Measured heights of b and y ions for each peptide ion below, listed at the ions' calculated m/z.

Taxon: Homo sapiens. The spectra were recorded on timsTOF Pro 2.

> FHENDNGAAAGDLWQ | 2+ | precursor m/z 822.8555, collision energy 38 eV
333.156 100 y2
618.288 74 y5
689.325 45 y6
760.362 22 y7
885.349 27 b8
956.386 37 b9
1084.444 49 b11
1312.555 39 b13
1498.635 37 b14

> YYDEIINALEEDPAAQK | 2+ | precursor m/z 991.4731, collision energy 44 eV
327.134 100 b2
442.161 52 b3
514.298 69 y5
571.203 62 b4
629.325 47 y6
684.288 74 b5
758.368 78 y7
797.372 52 b6
887.411 74 y8
982.452 42 b8
1000.495 65 y9
1071.532 37 y10
1095.536 66 b9
1185.575 41 y11
1224.578 31 b10
1298.659 82 y12
1353.621 37 b11
1468.648 76 b12
1540.785 30 y14
1655.812 44 y15

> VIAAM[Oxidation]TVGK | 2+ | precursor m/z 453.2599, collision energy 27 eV
303.203 52 y3
404.250 50 y4
551.286 47 y5
603.317 55 b6
622.323 52 y6
693.360 100 y7
806.444 43 y8

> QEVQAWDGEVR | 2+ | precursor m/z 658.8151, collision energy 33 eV
357.177 72 b3
460.251 59 y4
485.235 52 b4
575.278 49 y5
761.358 68 y6
832.395 50 y7
914.400 69 b8
960.453 100 y8
1059.522 5 y9
1142.511 43 b10
1188.564 36 y10

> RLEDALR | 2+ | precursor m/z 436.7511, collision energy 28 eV
474.267 65 y4
514.262 36 b4
585.299 96 b5
698.383 100 b6
716.394 80 y6

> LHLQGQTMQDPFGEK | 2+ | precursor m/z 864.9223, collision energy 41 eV
251.150 58 b2
492.293 28 b4
549.314 57 b5
577.298 53 y5
677.373 100 b6
778.421 27 b7
820.384 74 y7
909.461 43 b8
1037.520 35 b9
1152.547 39 b10
1237.552 34 y11
1365.610 37 y12
1396.668 25 b12
1478.694 48 y13